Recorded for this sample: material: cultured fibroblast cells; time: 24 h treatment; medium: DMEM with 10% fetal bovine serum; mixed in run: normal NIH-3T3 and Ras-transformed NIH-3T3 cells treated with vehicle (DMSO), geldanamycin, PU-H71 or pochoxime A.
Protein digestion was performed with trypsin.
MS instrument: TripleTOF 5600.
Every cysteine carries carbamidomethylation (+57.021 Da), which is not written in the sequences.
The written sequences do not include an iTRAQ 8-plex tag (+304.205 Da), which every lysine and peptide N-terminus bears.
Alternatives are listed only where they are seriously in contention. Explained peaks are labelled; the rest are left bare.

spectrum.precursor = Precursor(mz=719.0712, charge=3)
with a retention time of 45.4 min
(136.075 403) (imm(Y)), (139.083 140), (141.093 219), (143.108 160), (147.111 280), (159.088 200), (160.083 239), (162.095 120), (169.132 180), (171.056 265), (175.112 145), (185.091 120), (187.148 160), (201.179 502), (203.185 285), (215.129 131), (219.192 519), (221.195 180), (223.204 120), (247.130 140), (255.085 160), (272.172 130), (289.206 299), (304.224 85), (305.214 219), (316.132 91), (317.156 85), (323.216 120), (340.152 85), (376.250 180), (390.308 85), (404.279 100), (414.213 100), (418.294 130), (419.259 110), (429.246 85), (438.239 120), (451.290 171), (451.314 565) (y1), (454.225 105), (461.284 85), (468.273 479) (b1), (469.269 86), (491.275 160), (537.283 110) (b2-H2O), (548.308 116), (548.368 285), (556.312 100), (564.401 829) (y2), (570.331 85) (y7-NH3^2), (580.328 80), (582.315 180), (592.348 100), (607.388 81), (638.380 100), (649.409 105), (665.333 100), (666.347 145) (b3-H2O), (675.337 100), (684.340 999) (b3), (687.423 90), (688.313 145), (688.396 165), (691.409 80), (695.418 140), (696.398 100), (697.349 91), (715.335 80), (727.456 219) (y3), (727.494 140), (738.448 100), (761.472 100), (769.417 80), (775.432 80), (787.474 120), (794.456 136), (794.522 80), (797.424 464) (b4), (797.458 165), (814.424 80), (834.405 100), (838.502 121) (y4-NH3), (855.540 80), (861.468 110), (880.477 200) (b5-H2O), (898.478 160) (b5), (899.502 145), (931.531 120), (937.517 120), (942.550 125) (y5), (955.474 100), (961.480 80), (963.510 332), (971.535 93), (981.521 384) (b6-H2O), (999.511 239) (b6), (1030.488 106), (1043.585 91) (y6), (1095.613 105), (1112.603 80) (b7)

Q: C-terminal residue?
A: Lysine (K)

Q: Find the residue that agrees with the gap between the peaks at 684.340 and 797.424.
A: Between the peaks lies a gap of 113.084, matching leucine or isoleucine (L/I), for which the residue mass is 113.084.

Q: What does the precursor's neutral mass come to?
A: Result 2154.192 Da; calc: (m/z − 1.00728) × 3.

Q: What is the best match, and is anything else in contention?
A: YSELTTLTSQYIK (confident, 99%)